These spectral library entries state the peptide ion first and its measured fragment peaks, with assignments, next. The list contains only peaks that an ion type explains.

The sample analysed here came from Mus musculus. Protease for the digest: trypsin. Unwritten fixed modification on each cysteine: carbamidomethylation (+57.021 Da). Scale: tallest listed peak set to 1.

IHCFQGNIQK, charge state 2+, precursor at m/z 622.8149
388.252 → 0.09 = y3; 559.319 → 0.23 = y5; 566.270 → 0.55 = y9^2;
687.381 → 0.12 = y6; 834.445 → 0.16 = y7; 857.370 → 0.58 = b7;
970.455 → 0.18 = b8; 977.445 → 0.08 = y8-NH3; 994.472 → 1.00 = y8
Assignment confidence: very high, 99%